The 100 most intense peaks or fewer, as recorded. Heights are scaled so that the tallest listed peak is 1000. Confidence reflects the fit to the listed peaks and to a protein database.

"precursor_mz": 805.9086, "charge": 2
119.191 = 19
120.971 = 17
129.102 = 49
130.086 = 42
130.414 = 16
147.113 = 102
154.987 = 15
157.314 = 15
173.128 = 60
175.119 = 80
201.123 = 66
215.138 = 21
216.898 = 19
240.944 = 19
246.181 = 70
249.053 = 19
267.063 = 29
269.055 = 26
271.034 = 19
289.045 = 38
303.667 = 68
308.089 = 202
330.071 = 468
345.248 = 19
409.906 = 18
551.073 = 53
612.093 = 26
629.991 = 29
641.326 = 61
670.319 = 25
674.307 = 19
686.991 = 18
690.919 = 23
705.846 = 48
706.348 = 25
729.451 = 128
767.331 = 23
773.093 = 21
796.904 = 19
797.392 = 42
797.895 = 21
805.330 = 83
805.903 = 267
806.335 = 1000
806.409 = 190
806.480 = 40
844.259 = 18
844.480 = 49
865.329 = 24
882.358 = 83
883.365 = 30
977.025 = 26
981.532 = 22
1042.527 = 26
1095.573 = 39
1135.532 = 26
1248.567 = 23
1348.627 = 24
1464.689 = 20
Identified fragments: 147.11 y1, 246.18 y2, 345.25 y3, 729.45 y7, 844.48 y8, 981.53 y9, 1095.57 y10, 641.33 y12++, 705.85 y13++, 201.12 b2, 767.33 b7, 882.36 b8, 1464.69 b14, 129.10 y1-H2O, 130.09 y1-NH3, 865.33 b8-NH3, 674.31 b13-H2O++, 173.13 a2, 796.90 precursor-H2O++, 797.39 precursor-NH3++, 805.90 precursor++, 706.35 y13++ iso1, 797.90 precursor-NH3++ iso1, 806.41 precursor++ iso1, 883.37 b8 iso1
Candidates: {"SLEGENHDPLSSVVK": "almost certain"}
Mods: none | Molecular formula: C68H111N19O26 | Calculated mass: 1609.7948 Da | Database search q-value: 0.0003 | Protein's organism: Mus musculus

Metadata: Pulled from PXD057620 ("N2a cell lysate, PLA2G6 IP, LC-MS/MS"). Sample source (organism): Mus musculus. The sample was digested using trypsin. The measurements used Q Exactive as the mass spectrometer and HCD for fragmentation.